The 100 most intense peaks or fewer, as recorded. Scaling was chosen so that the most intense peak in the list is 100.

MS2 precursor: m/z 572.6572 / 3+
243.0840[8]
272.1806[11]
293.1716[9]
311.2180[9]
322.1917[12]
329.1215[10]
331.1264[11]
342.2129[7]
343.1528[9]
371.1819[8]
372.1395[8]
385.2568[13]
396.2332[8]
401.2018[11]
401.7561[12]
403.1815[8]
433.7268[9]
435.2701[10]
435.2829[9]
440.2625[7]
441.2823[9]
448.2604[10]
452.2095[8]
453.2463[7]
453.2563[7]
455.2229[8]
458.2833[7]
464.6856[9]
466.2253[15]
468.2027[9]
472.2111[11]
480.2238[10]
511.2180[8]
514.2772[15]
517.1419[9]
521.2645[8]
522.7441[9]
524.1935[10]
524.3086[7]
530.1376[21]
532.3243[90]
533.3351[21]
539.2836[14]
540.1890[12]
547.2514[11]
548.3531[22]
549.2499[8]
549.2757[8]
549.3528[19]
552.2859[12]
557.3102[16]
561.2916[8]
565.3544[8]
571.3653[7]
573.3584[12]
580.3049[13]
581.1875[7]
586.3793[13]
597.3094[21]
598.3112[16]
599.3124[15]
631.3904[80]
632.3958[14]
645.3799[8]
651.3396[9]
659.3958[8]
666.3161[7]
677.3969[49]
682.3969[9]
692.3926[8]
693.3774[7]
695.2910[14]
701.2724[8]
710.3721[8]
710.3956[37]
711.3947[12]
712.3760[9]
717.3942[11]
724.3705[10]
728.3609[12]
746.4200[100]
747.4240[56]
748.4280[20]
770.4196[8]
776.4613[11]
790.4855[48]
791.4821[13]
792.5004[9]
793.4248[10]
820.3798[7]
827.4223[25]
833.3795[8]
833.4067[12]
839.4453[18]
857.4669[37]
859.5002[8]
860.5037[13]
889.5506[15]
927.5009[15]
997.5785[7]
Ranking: {"LSQNLDGVVIELLFR": 0.90}
Modified residues: none
Formula: C78H130N20O23
Calculated monoisotopic mass: 1714.9618 Da
Share of listed intensity explained: 16%
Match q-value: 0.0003
Protein match: Protein EFR3 homolog B (EFR3B, Q9Y2G0)
Taxon: Homo sapiens
Peak identities: 322.1917: y2, 435.2701: y3, 539.2836: b5-NH3, 548.3531: y4, 659.3958: y5-H2O, 677.3969: y5, 728.3609: b7, 790.4855: y6, 791.4821: y6 13C, 793.4248: y14-NH3++, 827.4223: b8, 889.5506: y7

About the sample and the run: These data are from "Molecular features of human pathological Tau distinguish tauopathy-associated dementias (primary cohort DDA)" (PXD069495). Sample organism: Homo sapiens. Sample conditions: material: cerebral cortex; clinical group: chronic traumatic encephalopathy; extract: sarkosyl-insoluble fraction. The peptides result from digestion with trypsin. Spectra from timsTOF Pro.